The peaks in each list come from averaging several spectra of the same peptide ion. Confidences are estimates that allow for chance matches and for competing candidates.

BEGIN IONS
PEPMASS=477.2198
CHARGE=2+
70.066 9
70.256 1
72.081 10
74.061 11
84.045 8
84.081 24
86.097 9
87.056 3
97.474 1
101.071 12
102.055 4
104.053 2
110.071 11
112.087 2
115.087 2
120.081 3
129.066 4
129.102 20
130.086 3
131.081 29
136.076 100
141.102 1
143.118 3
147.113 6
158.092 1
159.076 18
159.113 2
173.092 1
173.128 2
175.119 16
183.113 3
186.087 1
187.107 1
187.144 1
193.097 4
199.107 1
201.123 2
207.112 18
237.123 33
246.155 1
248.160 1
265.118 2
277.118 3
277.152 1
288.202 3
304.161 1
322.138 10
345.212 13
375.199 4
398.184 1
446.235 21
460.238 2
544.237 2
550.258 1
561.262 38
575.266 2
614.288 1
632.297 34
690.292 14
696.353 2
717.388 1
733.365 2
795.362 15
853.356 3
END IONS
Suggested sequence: SAYAN(deam)AAER (0.99)
Modified residues: deamidation on N5
Theoretical neutral mass: 952.4250 Da
Cleavages seen: 7 of 8
Source protein: Serine/threonine kinase YeaG (yeaG, P0ACY3)
Protein positions: 33-41
Taxon: Escherichia coli
Order not shown by the fragments: S1-A2
Annotation: 84.05: Imm-E-H2O, 102.06: Imm-E, 112.09: Imm-R-NH3, 131.08: a2, 136.08: Imm-Y, 158.09: y1-NH3, 159.08: b2, 175.12: y1, 304.16: y2, 322.14: b3, 375.20: y3, 398.18: y7++, 446.24: y4, 544.24: y5-NH3, 561.26: y5, 614.29: y6-H2O, 632.30: y6, 795.36: y7

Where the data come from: Sample origin: Escherichia coli. Ions fragmented via HCD.